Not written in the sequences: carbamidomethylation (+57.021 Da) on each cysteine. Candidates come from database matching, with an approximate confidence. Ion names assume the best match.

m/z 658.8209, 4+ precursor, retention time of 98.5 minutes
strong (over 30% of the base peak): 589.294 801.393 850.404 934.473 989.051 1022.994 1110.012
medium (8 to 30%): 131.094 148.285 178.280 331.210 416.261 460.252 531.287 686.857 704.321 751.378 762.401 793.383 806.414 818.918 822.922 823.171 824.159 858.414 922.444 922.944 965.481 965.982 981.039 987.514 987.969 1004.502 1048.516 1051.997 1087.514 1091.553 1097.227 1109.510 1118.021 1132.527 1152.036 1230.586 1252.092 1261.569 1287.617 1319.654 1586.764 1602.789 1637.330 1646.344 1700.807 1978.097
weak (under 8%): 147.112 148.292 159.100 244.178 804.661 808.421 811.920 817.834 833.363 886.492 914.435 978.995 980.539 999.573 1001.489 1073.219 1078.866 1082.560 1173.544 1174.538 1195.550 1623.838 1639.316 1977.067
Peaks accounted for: 131.094 z1+, 147.112 y1+, 244.178 z2+, 331.210 z3+, 416.261 c3+, 460.252 z4+, 531.287 c4+, 589.294 z5+, 686.857 c11++, 704.321 z6+, 751.378 c12++, 793.383 z13++, 806.414 c6+, 833.363 z7+, 850.404 z14++, 914.435 z15++, 934.473 c7+, 965.481 c15++, 965.982 c15++ isotope, 987.969 z16++, 1022.994 c16++, 1048.516 c8+, 1051.997 z17++, 1087.514 c17++, 1109.510 z18++, 1110.012 z18++ isotope, 1132.527 z9+, 1152.036 c18++, 1195.550 c19++, 1252.092 c20++, 1261.569 z10+, 1586.764 z13+H+, 1700.807 z14+H+
Call: RLEDQFQNRAPELWEDEESLK 0.99
Modifications: none; Calculated mass: 2631.2565 Da; Error: -0.8 ppm; Matched intensity: 51%; Bonds covered: 15 of 20; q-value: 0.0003; Organism: Mus musculus; Precursor neutral mass: 2631.254 Da; Order not fixed by the main ion series: R1-E3, R9-P11, L13-W14

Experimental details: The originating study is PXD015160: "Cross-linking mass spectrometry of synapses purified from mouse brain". The sample is from Mus musculus. Experimental condition: material: hippocampal synaptosomes; treatment: DSSO cross-linking. Protein cleavage by trypsin. MS2 spectra: ETD, acquired on LTQ Orbitrap.